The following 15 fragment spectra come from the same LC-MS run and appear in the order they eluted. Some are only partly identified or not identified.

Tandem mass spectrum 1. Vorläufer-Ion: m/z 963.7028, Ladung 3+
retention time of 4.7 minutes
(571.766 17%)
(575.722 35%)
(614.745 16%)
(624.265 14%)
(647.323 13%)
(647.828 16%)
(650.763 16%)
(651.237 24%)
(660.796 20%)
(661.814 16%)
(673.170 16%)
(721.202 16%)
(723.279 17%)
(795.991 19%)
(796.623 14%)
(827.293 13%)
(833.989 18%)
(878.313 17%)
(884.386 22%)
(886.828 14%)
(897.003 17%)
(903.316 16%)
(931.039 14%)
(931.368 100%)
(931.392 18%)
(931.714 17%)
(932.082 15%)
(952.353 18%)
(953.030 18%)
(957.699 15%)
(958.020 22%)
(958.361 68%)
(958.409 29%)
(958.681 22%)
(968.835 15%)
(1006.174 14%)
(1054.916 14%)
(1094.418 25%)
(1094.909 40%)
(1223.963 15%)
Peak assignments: 1094.418 y22²⁺, 931.039 prec-H3PO4³⁺, 957.699 prec-H2O³⁺, 958.020 prec-NH3³⁺, 958.361 prec-NH3³⁺+i
Leading candidate: GSGGGQGSNGQGSSSHSSGGNQC(cam)SGEGQGS(ph)R
Confidence: very low, 30%
Not ruled out: GSGGGQGSNGQGSSSHSSGGNQC(cam)S(ph)GEGQGSR - very low, 25%; none of these - low, 45%
Too few site-determining ions to place the modification firmly.

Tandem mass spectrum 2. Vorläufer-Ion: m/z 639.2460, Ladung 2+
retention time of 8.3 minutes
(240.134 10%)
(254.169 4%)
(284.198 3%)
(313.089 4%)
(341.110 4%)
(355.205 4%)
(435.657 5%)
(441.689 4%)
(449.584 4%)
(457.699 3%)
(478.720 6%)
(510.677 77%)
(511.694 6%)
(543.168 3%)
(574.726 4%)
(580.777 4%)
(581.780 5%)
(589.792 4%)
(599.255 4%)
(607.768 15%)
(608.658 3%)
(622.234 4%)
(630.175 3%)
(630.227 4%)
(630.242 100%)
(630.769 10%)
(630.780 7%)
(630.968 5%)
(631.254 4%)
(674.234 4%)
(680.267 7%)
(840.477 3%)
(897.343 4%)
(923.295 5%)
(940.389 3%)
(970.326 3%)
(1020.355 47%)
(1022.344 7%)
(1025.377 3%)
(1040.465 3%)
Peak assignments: 680.267 y5, 923.295 y6 +Y(ph), 1020.355 y7 +P, 510.677 y7²⁺, 574.726 y8²⁺ +K, 240.134 b2-H2O, 970.326 b7-H2O, 630.242 prec-H2O²⁺
Leading candidate: EKPY(ph)TC(cam)EDR
Confidence: very high, 99%
Precursor error: -1.6 ppm
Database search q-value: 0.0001
Stretches of unproven order: T5-R9

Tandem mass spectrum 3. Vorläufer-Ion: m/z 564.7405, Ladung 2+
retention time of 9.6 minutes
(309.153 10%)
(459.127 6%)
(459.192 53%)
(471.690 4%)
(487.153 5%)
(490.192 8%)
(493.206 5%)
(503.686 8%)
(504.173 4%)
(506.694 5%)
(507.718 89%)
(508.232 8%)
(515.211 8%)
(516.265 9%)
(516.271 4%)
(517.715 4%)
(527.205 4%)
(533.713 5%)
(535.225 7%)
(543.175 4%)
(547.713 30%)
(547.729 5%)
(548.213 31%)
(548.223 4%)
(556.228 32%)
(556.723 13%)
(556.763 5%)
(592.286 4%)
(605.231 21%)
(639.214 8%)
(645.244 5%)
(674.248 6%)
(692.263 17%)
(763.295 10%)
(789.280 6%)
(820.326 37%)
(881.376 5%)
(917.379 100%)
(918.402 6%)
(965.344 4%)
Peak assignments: 605.231 y4, 692.263 y5 +S, 763.295 y6 +A, 820.326 y7 +G, 917.379 y8 +P, 459.192 y8²⁺, 507.718 y9²⁺ +P, 309.153 b3 +NPP, 487.153 y3-NH3, 674.248 y5-H2O, 965.344 b9-NH3, 556.228 prec-NH3²⁺, 459.127 internal-TY(ph)N
Leading candidate: NPPGASTY(ph)NK
Confidence: very high, 99%
Precursor error: +1.4 ppm
Stretches of unproven order: T7-K10

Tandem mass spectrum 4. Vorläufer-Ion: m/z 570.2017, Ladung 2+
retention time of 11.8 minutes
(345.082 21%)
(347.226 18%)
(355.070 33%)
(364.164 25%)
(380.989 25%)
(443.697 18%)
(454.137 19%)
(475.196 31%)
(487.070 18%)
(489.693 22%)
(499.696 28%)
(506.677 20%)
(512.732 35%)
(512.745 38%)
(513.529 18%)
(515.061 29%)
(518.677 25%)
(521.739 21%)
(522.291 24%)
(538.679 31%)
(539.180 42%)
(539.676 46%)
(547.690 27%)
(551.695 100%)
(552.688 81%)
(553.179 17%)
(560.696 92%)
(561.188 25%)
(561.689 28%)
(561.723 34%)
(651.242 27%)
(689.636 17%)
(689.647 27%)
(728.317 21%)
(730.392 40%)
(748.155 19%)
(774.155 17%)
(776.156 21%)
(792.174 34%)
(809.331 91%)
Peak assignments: 364.164 y3 +C(cam)GK, 809.331 y7, 475.196 y4-H2O, 561.188 prec-H2O²⁺, 561.689 prec-NH3²⁺
Leading candidate: S(ph)YGC(cam)VEC(cam)GK
Confidence: low, 60%
Not ruled out: SY(ph)GC(cam)VEC(cam)GK - very low, 30%
Too few site-determining ions to place the modification firmly.

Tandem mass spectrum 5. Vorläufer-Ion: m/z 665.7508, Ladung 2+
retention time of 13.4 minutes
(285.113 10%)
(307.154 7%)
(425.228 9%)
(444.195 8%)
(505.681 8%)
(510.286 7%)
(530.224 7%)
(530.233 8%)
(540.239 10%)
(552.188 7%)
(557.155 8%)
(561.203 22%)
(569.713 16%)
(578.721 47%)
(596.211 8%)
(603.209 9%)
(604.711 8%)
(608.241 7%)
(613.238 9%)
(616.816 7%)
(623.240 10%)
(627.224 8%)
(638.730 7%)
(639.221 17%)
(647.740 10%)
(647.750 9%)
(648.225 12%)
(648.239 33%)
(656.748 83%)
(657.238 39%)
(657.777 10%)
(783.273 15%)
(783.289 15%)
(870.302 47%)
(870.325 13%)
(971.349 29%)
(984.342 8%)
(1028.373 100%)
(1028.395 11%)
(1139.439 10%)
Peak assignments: 540.239 y4, 783.273 y5 +Y(ph), 870.302 y6 +S, 971.349 y7 +T, 1028.373 y8 +G, 578.721 y9²⁺ +Q, 505.681 y8-H2O²⁺, 569.713 y9-H2O²⁺, 613.238 y10-H2O²⁺, 530.224 b6-H2O, 656.748 prec-H2O²⁺, 657.238 prec-NH3²⁺
Leading candidate: SSQGTSY(ph)DSYR
Confidence: high, 95%
Precursor error: -0.3 ppm
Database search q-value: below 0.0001
Stretches of unproven order: D8-R11

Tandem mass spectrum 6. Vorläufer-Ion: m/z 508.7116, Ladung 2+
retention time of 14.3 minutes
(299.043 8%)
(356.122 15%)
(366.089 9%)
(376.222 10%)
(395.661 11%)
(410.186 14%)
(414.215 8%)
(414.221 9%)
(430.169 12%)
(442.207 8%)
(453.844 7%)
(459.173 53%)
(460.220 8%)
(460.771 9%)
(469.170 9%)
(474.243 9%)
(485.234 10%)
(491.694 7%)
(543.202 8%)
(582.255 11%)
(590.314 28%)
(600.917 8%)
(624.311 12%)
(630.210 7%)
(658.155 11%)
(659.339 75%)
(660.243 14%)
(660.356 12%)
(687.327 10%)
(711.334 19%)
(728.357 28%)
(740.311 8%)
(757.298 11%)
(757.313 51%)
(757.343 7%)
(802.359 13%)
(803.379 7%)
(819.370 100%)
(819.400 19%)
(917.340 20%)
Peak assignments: 590.314 y5, 757.313 y6 +S(ph), 917.340 y7 +C(cam), 459.173 y7²⁺, 659.339 y6-H3PO4, 819.370 y7-H3PO4, 410.186 y7-H3PO4²⁺, 430.169 b4-H3PO4
Leading candidate: VC(cam)S(ph)TNDLK
Confidence: very high, 98%
Precursor error: +4.0 ppm
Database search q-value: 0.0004
Stretches of unproven order: T4-K8

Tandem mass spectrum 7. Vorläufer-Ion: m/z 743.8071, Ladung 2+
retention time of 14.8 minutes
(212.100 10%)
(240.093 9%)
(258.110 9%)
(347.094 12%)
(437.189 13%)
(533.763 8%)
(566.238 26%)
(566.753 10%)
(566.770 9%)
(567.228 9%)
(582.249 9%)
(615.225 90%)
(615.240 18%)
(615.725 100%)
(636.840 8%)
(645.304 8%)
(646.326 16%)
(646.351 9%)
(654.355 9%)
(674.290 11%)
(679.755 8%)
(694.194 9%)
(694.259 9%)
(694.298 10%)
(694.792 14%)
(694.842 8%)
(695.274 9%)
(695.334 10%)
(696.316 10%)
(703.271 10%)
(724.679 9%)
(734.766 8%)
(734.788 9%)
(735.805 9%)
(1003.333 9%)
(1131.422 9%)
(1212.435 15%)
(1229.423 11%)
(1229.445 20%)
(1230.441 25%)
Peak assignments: 1212.435 b10, 734.788 prec-H2O²⁺
Leading candidate: HY(ph)SC(cam)PTSEGIQK
Confidence: very low, 30%
Not ruled out: HYS(ph)C(cam)PTSEGIQK - very low, 20%; HYSC(cam)PTS(ph)EGIQK - very low, 5%; none of these - low, 45%
Too few site-determining ions to place the modification firmly.

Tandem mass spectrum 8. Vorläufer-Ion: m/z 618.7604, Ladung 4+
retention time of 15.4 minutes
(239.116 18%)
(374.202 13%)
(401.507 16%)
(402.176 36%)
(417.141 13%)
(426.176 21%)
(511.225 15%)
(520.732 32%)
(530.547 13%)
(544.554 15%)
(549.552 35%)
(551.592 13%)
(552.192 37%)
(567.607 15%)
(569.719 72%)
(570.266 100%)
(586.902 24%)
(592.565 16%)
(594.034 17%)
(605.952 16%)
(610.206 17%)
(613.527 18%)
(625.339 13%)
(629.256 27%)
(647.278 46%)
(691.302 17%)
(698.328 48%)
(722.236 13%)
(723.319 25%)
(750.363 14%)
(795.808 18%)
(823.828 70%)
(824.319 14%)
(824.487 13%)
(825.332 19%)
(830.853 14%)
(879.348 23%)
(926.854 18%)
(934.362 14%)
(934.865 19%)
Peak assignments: 723.319 y5, 530.547 y11³⁺, 823.828 y12²⁺ +G, 549.552 y12³⁺, 239.116 b2 +TH, 402.176 b3 +Y, 570.266 b5 +PA, 698.328 b6 +Q, 879.348 y13-NH3²⁺, 610.206 internal-Y(ph)QTH
Leading candidate: THYPAQQGEY(ph)QTHQPVY(ph)HK
Confidence: high, 85%
Not ruled out: none of these - very low, 15%
Precursor error: +1.1 ppm
Stretches of unproven order: T1-H2, P4-A5, E9-Q14, P15-K19

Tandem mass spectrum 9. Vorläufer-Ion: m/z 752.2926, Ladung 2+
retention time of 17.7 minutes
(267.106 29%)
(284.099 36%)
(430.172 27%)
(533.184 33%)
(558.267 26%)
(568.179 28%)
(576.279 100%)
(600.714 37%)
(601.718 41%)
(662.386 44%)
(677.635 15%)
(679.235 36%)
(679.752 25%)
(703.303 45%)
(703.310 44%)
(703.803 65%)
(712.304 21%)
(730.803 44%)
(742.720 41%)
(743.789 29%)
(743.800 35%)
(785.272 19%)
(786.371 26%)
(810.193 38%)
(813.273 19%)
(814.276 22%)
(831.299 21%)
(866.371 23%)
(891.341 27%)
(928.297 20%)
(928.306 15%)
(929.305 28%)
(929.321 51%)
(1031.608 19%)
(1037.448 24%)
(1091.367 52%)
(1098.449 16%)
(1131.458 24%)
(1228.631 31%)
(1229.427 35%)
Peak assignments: 576.279 y4, 813.273 b5, 928.297 b6 +D, 1091.367 b7 +Y, 679.235 b9²⁺ +HE, 558.267 y4-H2O, 786.371 y6-H2O, 703.303 prec-H3PO4²⁺, 743.789 prec-NH3²⁺, 430.172 internal-YHE, 703.803 prec-H3PO4²⁺+i
Leading candidate: Y(ph)GY(ph)RLDYHEK
Confidence: high, 90%
Precursor error: +4.9 ppm
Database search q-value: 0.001
Stretches of unproven order: Y1-L5, H8-E9

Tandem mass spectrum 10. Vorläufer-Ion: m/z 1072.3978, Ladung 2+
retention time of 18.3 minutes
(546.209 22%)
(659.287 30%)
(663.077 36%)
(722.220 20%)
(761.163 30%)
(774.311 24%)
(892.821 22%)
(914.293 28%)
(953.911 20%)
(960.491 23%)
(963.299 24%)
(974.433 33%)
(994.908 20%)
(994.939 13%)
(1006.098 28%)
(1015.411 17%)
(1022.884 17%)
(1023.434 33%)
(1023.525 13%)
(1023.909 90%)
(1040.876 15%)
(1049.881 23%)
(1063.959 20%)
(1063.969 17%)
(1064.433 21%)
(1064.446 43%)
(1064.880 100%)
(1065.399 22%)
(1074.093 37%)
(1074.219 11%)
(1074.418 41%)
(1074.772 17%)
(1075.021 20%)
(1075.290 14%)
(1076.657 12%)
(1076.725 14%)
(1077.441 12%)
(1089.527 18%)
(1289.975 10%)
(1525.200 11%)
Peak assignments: 892.821 y14²⁺, 546.209 b5, 659.287 b6 +I, 774.311 b7 +D
Leading candidate: TEEGEIDY(ph)S(ph)AEEGENRR
Confidence: high, 90%
Precursor error: +1.4 ppm
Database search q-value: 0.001
Stretches of unproven order: T1-E3, G4-E5, Y8-R17

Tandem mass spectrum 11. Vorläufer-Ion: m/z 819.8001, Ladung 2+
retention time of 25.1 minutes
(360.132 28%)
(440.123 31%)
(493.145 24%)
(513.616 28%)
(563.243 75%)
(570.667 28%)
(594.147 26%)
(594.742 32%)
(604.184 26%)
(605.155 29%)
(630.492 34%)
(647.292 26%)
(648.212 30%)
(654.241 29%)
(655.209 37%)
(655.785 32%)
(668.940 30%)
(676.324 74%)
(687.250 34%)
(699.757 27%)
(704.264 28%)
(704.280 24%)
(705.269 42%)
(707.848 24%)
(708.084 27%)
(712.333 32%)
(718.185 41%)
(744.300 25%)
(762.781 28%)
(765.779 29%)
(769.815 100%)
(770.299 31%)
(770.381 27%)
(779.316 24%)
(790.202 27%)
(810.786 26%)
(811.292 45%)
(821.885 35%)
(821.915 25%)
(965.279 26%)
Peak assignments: 563.243 y5, 676.324 y6 +L, 704.264 y11²⁺, 360.132 b3 +C(cam)AQ, 718.185 b5 +DY(ph), 810.786 prec-H2O²⁺, 811.292 prec-NH3²⁺
Leading candidate: C(cam)AQDY(ph)NMLSDDAR
Confidence: high, 90%
Precursor error: +0.3 ppm
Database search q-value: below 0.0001
Stretches of unproven order: C1-A2, D4-Y5, N6-M7, S9-R13

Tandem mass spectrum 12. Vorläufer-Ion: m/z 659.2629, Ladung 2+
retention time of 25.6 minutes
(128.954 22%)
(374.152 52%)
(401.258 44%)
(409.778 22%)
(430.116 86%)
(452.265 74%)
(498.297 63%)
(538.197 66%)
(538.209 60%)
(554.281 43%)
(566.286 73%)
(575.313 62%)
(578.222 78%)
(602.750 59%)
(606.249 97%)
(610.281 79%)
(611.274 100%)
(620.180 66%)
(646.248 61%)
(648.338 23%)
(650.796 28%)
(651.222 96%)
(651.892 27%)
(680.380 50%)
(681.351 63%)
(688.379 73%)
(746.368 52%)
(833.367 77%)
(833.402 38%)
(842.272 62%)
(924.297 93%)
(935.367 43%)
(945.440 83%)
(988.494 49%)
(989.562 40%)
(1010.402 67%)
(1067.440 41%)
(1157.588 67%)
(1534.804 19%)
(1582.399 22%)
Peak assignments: 646.248 y4, 1010.402 y7 +SYN, 1067.440 y8 +G, 610.281 prec-H3PO4²⁺
Leading candidate: YSGSYNDY(ph)LR
Confidence: moderate, 70%
Not ruled out: YSGSY(ph)NDYLR - very low, 15%; none of these - very low, 15%
Too few site-determining ions to place the modification firmly.

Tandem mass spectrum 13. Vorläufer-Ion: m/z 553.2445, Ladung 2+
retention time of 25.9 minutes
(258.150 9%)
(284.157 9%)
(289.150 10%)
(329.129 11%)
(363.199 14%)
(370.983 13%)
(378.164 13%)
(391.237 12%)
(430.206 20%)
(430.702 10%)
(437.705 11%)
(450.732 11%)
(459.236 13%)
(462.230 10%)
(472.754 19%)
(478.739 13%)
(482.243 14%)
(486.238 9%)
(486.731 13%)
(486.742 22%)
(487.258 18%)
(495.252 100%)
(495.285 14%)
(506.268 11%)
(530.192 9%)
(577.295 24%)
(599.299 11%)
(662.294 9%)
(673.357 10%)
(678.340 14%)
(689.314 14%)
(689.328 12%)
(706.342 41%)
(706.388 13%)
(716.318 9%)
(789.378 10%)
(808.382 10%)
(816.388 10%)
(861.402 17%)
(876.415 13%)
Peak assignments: 391.237 b3 +KYV, 506.268 b4 +D, 577.295 b5 +A, 289.150 b5²⁺, 706.342 b6 +E, 689.314 b6-NH3, 789.378 b7-H2O, 876.415 b8-H3PO4, 378.164 internal-YVD
Leading candidate: KYVDAETS(ph)L
Confidence: moderate, 70%
Not ruled out: KYVDAET(ph)SL - very low, 30%
Too few site-determining ions to place the modification firmly.

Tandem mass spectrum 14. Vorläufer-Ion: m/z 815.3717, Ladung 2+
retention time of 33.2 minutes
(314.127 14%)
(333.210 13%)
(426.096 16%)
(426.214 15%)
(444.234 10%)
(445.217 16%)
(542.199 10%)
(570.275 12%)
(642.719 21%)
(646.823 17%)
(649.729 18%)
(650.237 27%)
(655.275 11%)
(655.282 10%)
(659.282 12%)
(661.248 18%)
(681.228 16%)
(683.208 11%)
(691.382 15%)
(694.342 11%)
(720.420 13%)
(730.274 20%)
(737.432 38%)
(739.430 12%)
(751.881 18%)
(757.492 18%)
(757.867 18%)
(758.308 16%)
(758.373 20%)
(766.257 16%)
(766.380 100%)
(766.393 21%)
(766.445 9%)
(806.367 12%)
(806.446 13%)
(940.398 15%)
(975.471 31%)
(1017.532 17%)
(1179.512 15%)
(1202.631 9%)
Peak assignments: 333.210 y3 +SVK, 737.432 y7, 975.471 y9 +AS(ph), 655.275 b6, 806.446 y8-H3PO4, 766.380 prec-H3PO4²⁺, 806.367 prec-H2O²⁺
Leading candidate: S(ph)SSSLLAS(ph)PGHISVK
Confidence: very low, 30%
Not ruled out: SSSS(ph)LLAS(ph)PGHISVK - very low, 25%; SS(ph)SSLLAS(ph)PGHISVK - very low, 20%; SSS(ph)SLLAS(ph)PGHISVK - very low, 15%
Too few site-determining ions to place the modification firmly.

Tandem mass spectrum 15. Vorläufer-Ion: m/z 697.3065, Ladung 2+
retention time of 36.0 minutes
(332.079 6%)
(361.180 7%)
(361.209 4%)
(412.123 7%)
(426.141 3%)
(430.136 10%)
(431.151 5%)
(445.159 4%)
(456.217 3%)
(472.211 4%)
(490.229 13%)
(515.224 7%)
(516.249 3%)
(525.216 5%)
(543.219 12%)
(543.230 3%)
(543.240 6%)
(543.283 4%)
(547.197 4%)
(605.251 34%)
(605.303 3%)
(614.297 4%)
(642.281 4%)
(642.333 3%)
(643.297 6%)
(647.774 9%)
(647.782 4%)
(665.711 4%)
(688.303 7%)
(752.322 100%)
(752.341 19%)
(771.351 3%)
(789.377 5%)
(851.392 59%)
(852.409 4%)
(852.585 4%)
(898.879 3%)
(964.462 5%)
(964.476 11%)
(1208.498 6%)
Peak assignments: 361.180 y3 +ADR, 490.229 y4 +E, 605.251 y5 +D, 752.322 y6 +F, 851.392 y7 +V, 964.476 y8 +L, 647.774 y10²⁺ +SY(ph), 430.136 b3 +VSY(ph), 543.219 b4 +L, 642.281 b5 +V, 472.211 y4-H2O, 412.123 b3-H2O, 525.216 b4-H2O, 771.351 b6-H2O, 515.224 a4, 614.297 a5, 688.303 prec-H2O²⁺
Leading candidate: VSY(ph)LVFDEADR
Confidence: very high, 99%
Precursor error: +1.6 ppm
Stretches of unproven order: S2-Y3, A9-R11

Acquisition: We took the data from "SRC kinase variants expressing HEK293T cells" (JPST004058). The sample was obtained from Homo sapiens. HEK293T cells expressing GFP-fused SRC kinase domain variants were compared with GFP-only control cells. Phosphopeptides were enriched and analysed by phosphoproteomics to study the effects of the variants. Experimental condition: strain: HEK293T; material: cell lysate; extract: TiO2 phosphopeptide enrichment. The enzyme used for digestion was trypsin.